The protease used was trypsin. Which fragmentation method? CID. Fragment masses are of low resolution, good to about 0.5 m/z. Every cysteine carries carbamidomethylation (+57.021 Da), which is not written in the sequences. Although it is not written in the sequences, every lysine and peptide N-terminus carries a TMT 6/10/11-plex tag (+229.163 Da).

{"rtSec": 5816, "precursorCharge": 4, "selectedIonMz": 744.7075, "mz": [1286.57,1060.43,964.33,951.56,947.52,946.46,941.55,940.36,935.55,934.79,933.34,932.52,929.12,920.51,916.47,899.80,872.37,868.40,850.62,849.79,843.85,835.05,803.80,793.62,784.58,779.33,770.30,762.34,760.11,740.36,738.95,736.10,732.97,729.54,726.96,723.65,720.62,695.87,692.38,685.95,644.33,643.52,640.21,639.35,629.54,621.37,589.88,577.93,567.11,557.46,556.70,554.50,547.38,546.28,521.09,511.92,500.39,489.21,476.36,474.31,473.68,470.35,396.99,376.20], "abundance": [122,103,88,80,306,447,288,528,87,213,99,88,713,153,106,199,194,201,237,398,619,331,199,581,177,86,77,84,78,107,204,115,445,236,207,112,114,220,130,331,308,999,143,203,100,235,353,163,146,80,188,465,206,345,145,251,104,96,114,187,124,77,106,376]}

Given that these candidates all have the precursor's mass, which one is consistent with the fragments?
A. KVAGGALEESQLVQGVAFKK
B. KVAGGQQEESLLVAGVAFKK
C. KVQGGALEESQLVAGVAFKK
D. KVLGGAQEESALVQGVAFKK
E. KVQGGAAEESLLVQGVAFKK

(C)
Matches among the b and y ions: 6 for A, 13 for B, 20 for C, 14 for D and 7 for E.

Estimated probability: 0.99
Peak labels:
376.20	y1
476.36	y4²⁺
500.39	b6²⁺
554.50	y6²⁺
589.88	y7²⁺
621.37	b8²⁺
685.95	b9²⁺
720.62	b10-H2O²⁺
729.54	b10²⁺
740.36	parent-H2O⁴⁺
760.11	y10²⁺
784.58	b11-H2O²⁺
793.62	b11²⁺
803.80	y11²⁺
849.79	b12²⁺
868.40	y12²⁺
899.80	b13²⁺
932.52	y13²⁺
951.56	y4